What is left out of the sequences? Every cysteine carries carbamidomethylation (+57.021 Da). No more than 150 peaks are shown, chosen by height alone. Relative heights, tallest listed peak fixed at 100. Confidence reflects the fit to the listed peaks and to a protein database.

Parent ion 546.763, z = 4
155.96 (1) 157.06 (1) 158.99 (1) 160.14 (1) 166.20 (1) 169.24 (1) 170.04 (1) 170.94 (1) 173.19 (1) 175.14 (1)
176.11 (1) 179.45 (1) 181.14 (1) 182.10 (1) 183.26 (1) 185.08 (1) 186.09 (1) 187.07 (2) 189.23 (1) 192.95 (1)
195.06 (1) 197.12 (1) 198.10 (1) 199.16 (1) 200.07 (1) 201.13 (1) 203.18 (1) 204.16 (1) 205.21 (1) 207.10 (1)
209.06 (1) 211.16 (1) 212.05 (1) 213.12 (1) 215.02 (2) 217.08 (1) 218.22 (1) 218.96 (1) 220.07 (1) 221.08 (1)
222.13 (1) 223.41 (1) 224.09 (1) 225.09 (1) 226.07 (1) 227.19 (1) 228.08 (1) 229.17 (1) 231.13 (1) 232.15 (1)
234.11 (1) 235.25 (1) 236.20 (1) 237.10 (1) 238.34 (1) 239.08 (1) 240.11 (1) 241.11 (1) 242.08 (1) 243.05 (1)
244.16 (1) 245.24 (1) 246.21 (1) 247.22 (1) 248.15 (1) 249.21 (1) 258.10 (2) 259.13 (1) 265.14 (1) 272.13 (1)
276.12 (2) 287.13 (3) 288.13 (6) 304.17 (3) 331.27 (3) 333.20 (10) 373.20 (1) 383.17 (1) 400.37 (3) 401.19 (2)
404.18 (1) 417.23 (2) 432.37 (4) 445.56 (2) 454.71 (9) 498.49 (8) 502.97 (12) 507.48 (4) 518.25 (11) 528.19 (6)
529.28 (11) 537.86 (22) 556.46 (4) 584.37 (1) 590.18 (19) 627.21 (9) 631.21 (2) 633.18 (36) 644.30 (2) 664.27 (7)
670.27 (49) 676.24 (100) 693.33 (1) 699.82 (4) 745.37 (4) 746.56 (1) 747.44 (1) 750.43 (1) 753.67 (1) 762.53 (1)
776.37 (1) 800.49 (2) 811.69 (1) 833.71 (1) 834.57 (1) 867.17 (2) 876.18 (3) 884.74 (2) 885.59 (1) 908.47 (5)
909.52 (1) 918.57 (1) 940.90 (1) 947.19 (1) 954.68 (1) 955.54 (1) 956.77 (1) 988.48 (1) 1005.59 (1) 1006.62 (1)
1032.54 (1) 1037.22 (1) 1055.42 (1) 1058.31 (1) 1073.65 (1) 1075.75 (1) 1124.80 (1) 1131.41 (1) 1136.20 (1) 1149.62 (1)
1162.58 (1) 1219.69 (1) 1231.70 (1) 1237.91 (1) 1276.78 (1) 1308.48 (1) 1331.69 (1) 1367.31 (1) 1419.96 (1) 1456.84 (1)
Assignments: y6++ (331.27), y15+++ (556.46), y18+++ +EET (676.24), y19+++ +A (699.82), b3 +SAE (288.13), b5 +ET (518.25), b6 +D (633.18), y2-H2O (258.10), y6-NH3 (644.30), y17-H2O+++ (627.21), y18-H2O+++ (670.27), y5 or y16+++ (590.18)
Sequence: SAEETDNGVKVTYEAKGEEK
Reliability: very strong, 99%
Elemental formula: C91H146N24O38; Bonds covered: 6 of 19; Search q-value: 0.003; Neutral mass: 2183.023 Da

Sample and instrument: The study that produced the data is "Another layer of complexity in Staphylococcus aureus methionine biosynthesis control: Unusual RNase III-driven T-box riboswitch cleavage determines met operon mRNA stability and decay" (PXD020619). The sample was prepared from Staphylococcus aureus subsp. aureus str. Newman. Recorded for this sample: strain: Newman; material: cells; medium: chemically defined medium without methionine; treatment: methionine addition after methionine deprivation; dose: 10 mM methionine. The peptides result from digestion with trypsin. Fragment m/z values are accurate only to about 0.5.